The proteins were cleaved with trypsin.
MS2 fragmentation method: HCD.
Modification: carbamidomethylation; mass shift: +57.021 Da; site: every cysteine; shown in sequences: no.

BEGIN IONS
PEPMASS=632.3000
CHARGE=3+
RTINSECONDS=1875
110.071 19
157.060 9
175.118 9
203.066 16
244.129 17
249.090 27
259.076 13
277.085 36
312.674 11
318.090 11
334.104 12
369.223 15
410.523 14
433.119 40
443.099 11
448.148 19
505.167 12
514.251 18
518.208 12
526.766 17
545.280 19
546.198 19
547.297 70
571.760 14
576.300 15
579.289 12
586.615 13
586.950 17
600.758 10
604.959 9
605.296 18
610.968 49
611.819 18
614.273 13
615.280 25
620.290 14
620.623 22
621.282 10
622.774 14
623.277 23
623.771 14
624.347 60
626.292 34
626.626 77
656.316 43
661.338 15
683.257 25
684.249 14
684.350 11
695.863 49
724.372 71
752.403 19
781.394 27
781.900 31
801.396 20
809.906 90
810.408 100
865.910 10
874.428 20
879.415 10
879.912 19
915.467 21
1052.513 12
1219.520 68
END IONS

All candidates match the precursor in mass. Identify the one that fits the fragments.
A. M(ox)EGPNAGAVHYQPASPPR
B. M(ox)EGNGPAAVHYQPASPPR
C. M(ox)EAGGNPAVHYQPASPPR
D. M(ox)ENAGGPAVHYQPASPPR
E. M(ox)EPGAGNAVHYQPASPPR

B, M(ox)EGNGPAAVHYQPASPPR. The matched b and y ions number 15 for A, 18 for B, 13 for C, 13 for D and 13 for E.

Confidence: very strong
Peak identities:
y1+ 175.118
y3+ 369.223
y6+ 624.347
y6++ 312.674
y7+ 752.403
y8+ 915.467
y9++ 526.766
y10++ 576.300
y11++ 611.819
y13++ 695.863
y14++ 724.372
y15++ 781.394
y16++ 809.906
y17++ 874.428
b2+ 277.085
b3+ 334.104
b4+ 448.148
b5+ 505.167
y16-NH3++ 801.396
y17-NH3++ 865.910
b2-H2O+ 259.076
a2+ 249.090
parent-CH4SO+++ 610.968
parent-H2O+++ 626.292
parent-NH3+++ 626.626
immonium H 110.071
y15++ iso1 781.900
y16++ iso1 810.408